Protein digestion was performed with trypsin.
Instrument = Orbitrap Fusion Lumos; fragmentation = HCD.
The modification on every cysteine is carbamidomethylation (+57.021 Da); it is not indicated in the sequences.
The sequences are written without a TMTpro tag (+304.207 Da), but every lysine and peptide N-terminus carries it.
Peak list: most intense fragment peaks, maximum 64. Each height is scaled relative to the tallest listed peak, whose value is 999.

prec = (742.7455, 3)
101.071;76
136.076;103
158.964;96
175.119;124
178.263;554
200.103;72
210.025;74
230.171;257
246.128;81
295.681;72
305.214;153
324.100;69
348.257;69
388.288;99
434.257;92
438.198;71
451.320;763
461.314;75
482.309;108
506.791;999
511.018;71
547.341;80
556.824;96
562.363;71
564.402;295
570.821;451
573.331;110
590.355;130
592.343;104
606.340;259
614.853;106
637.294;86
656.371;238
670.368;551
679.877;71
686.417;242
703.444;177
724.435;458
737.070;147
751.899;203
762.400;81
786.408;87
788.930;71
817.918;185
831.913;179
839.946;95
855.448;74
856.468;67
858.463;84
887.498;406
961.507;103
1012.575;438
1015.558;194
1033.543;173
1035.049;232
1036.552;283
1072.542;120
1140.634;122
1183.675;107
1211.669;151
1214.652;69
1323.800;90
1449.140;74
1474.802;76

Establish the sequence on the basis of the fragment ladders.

Neutral precursor mass: 2225.215 Da, from m/z 742.7455 at charge 3+.

y series, C-terminal residue first, counted from water plus a proton (19.018):
y1 451.320: +432.302 = K(+304.21)
y2 564.402: +113.082 = L/I
y3 724.435: +160.033 = C(+57.02)
y4 887.498: +163.063 = Y
y5 1015.558: +128.060 = Q
y7 1214.652: +199.094 = maybe A + Q; order not shown
The last y ion falls 1011.57 short of MH+, which corresponds to residues not identified by this step

Start at 1.007 (a proton) and follow the b series from the N-terminus:
b1 461.314: +460.307 = R with the terminal +304.21
b2 590.355: +129.041 = E
b3 703.444: +113.089 = L/I
b? 1012.575: +309.131 = residues not identified by this step
b? 1140.634: +128.059 = Q
b? 1211.669: +71.035 = A

Together the steps give REL(309.131 Da)QAQYCLK, with each open stretch written as its mass. Read L as L or I.

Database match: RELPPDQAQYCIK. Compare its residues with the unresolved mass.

The gap of 309.131 is PPD, calculated 309.132.
Peptide mass: 2225.212 Da (calculated).

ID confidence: 99%
Matched peaks:
y1	451.320
y2	564.402
y3	724.435
y4	887.498
y5	1015.558
y7	1214.652
y10++	762.400
b1	461.314
b2	590.355
b2++	295.681
b3	703.444
b6	1012.575
b6++	506.791
b7	1140.634
b7++	570.821
b8	1211.669
b8++	606.340
b9++	670.368
b10++	751.899
b11++	831.913
b2-NH3	573.331
b3-NH3	686.417
a2	562.363
a8	1183.675
precursor-NH3+++	737.070
internal QA	200.103
internal YC	324.100
internal PPDQ	438.198
internal PPDQAQ	637.294
immonium Q	101.071
immonium Y	136.076
cleaved tag	305.214